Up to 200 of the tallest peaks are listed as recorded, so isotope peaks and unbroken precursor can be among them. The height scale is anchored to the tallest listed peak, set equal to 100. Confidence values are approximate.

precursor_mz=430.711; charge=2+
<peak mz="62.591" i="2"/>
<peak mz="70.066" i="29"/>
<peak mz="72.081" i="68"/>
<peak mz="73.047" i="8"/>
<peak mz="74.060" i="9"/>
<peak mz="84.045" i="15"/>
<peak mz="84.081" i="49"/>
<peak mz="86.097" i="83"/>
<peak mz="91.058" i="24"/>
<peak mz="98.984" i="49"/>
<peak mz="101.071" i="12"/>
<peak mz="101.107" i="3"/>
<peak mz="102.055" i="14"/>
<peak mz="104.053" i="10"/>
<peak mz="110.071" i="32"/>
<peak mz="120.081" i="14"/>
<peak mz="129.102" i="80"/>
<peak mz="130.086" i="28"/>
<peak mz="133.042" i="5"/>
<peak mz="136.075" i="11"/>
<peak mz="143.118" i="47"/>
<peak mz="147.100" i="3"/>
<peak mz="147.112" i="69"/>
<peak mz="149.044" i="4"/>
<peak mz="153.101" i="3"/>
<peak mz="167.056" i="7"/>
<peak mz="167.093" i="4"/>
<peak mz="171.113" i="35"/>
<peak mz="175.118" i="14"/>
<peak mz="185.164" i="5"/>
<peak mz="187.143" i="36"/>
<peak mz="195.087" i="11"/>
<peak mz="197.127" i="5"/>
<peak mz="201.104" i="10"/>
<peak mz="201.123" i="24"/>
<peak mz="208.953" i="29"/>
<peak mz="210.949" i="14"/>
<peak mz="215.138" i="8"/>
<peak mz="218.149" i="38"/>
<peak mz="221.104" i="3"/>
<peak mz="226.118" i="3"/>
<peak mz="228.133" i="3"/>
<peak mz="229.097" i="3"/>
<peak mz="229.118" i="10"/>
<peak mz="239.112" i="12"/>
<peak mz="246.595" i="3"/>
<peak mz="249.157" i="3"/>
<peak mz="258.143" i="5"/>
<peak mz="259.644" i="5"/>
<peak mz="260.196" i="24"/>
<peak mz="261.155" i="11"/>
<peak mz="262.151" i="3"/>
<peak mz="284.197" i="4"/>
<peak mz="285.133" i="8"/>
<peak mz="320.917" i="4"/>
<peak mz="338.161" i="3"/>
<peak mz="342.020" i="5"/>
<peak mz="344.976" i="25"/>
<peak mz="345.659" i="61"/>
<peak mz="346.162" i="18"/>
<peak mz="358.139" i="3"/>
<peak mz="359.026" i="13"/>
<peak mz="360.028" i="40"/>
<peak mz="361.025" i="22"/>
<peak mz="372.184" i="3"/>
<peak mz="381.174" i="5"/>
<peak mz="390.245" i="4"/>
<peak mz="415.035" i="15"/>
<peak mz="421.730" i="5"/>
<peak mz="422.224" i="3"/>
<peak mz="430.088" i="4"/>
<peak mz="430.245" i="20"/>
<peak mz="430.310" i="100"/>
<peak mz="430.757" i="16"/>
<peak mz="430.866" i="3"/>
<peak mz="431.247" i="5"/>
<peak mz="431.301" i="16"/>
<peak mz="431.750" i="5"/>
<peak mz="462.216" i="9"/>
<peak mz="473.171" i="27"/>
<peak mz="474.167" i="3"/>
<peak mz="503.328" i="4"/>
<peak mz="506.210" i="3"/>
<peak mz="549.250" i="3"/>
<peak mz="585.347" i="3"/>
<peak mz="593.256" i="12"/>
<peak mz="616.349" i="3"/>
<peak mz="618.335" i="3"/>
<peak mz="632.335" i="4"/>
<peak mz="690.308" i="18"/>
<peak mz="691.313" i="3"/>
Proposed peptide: VAPMEDAK
P(correct): 99%
Modified residues: none
Intensity explained: 44%
Taxon: Nasonia vitripennis
Precursor neutral mass: 859.407 Da
Stretches of unproven order: E5-D6
Ions assigned: 147.11 = y1, 218.15 = y2, 462.22 = y4, 593.26 = y5, 690.31 = y6, 345.66 = y6++, 381.17 = y7++, 171.11 = b2, 129.10 = y1-H2O, 130.09 = y1-NH3, 201.12 = y2-NH3, 153.10 = b2-H2O, 143.12 = a2, 358.14 = int. PME, 473.17 = int. PMED, 70.07 = Imm-P, 72.08 = Imm-V, 84.05 = Imm-E-H2O, 84.08 = Imm-K-NH3, 101.11 = Imm-K, 102.06 = Imm-E, 104.05 = Imm-M, 346.16 = y6++ 13C, 691.31 = y6 13C

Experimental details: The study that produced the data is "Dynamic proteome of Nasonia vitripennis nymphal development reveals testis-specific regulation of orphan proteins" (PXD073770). The sample analysed here came from Nasonia vitripennis. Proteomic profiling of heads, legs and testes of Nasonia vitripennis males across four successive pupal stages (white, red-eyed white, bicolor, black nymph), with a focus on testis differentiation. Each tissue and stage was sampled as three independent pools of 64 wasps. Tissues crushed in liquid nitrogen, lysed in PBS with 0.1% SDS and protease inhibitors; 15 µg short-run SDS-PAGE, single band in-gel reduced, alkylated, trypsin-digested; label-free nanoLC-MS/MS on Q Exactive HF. enzyme=trypsin. The instrument in this experiment was Q Exactive HF.